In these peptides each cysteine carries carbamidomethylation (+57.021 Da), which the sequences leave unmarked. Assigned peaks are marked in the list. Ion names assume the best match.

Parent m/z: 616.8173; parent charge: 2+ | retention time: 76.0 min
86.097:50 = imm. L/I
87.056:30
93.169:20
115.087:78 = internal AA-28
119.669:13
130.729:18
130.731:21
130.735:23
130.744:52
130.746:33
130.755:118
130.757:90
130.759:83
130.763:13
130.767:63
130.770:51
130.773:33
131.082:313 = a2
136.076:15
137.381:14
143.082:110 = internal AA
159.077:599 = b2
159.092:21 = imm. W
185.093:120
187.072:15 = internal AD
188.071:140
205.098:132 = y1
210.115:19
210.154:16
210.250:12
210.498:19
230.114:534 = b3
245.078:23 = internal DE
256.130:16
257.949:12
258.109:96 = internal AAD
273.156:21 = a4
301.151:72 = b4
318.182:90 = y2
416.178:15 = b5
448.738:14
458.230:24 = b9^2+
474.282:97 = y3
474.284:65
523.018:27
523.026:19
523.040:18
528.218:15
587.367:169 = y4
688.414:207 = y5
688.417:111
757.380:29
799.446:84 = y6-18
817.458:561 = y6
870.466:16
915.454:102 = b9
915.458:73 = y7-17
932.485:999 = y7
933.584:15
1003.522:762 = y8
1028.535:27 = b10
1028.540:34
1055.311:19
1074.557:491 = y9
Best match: SAAADETLRLW [0.99]
Modifications: none
Formula: C54H85N15O18
Backbone bonds with an ion: 9 of 10
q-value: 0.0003
Protein match: Cell division cycle protein 20 homolog (CDC20, Q12834)
Location: 460-470
Measured neutral mass: 1231.620 Da

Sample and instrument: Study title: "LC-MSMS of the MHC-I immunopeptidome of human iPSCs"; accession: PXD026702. This one is from Homo sapiens. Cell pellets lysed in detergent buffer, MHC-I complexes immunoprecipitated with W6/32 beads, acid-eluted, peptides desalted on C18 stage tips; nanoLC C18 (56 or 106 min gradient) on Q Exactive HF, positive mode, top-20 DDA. No protease was used to prepare these peptides. What were the spectra measured on? Q Exactive HF.